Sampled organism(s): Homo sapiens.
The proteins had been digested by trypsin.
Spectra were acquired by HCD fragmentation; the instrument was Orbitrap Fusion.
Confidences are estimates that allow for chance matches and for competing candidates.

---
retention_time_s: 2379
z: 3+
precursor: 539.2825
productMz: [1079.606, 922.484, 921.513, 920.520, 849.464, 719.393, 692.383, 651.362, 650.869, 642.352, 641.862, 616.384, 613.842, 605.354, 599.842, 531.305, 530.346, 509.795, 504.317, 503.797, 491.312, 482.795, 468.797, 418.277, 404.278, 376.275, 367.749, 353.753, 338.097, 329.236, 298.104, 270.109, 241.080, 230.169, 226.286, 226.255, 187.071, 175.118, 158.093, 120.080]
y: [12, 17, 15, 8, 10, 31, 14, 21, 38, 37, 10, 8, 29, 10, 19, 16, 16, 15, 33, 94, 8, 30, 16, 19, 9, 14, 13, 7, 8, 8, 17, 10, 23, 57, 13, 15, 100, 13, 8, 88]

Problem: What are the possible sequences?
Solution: [TMT6plex]-K[TMT6plex]FTEDFGQEG
Certainty: very high, 99%

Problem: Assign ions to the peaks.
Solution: F immonium 120.080, y2-H2O+ 187.071, intact tag 230.169, b2++ 367.749, b3++ 418.277, b4++ 482.795, b5-H2O++ 531.305, b6++ 613.842, b7++ 642.352, b5+ 1079.606

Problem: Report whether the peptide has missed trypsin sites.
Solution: The enzyme failed to cut after K1, giving a count of 1.

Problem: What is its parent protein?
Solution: Vacuolar protein sorting-associated protein 4B (VPS4B, O75351), residues 435 to 444.

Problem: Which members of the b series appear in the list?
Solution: b2, b3, b4, b5, b6 and b7.